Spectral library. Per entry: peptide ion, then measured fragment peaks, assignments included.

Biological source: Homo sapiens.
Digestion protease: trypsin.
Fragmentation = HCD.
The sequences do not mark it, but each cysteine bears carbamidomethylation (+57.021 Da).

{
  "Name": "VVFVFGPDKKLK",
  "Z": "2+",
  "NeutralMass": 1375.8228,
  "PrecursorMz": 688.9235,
  "peak_list": {"120.082": [48, "F immonium"], "129.103": [26, "y1-H2O"], "130.087": [9, "y1-NH3"], "147.114": [16, "y1"], "171.150": [67, "a2"], "199.145": [83, "b2"], "219.150": [44, "int VF-CO"], "247.146": [34, "int VF"], "251.104": 9, "260.198": [14, "y2"], "301.194": 17, "341.185": [16, "int PDK"], "346.214": [100, "b3"], "393.252": [5, "y7++"], "398.206": [8, "int GPDK"], "417.291": [9, "a4"], "445.282": [17, "b4"], "457.782": [9, "y8-H2O++"], "466.787": [12, "y8++"], "467.286": 15, "516.319": [11, "y9++"], "516.391": [21, "y4"], "516.818": [12, "y9++ isotope"], "526.302": 9, "545.272": 10, "581.349": 9, "582.365": [5, "int PDKKL"], "589.853": [45, "y10++"], "590.356": [53, "y10++ isotope"], "639.387": [13, "y11++"], "673.372": 14, "728.467": [16, "y6"], "785.491": [62, "y7"], "932.561": [93, "y8"], "985.503": 13, "1031.631": [32, "y9"], "1033.623": 14, "1178.694": [37, "y10"], "1179.701": [39, "y10 isotope"], "1231.735": 9}
}
Reliability: very high, 99%

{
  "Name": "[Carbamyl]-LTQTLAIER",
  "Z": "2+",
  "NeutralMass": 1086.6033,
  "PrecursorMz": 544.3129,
  "peak_list": {"101.071": [14, "Q immonium"], "110.071": 14, "119.082": 7, "120.081": 35, "129.102": [100, "a1"], "130.086": 11, "136.076": 18, "143.117": 9, "147.113": 22, "157.097": [24, "b1"], "157.134": 8, "166.798": 8, "175.119": [58, "y1"], "195.075": 7, "201.123": 11, "212.103": [13, "int TQ-H2O"], "215.139": [9, "int TL"], "230.114": [21, "int TQ"], "230.150": [8, "a2"], "248.160": 10, "258.144": [7, "b2"], "260.197": 8, "286.176": [14, "int TLA"], "287.135": [13, "y2-NH3"], "304.162": [21, "y2"], "313.153": [11, "int TQT-H2O"], "331.160": [7, "int TQT"], "397.211": 10, "417.245": [20, "y3"], "429.091": 9, "455.191": 8, "488.283": [61, "y4"], "601.367": [43, "y5"], "702.415": [94, "y6"], "712.405": 7, "812.467": [12, "y7-H2O"], "813.445": [22, "y7-NH3"], "830.475": [30, "y7"], "931.523": [31, "y8"], "941.505": 9}
}
Reliability: very high, 99%

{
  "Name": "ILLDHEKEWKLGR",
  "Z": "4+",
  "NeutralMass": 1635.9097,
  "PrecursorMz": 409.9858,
  "peak_list": {"110.071": [49, "H immonium"], "120.081": 32, "129.102": 100, "136.076": 58, "137.104": 18, "137.116": 65, "143.118": 19, "155.127": 35, "159.092": [25, "W immonium"], "173.128": 69, "175.119": [42, "y1"], "183.113": 16, "187.144": 31, "199.180": [78, "a2"], "201.123": 57, "229.118": 19, "232.140": [24, "y2"], "253.093": 46, "267.109": 17, "325.232": 16, "345.224": [82, "y3"], "394.884": [18, "y9+++"], "395.212": 26, "432.258": 23, "450.725": 25, "459.727": 16, "473.319": [44, "y4"], "488.296": 18, "507.302": 17, "509.266": 24, "561.301": 24, "591.823": [32, "y9++"], "649.334": [24, "y10++"], "659.399": [33, "y5"], "674.383": 29, "788.442": [32, "y6"], "789.414": 48, "916.538": [29, "y7"], "918.448": 70, "1045.578": [26, "y8"]}
}
Reliability: very high, 99%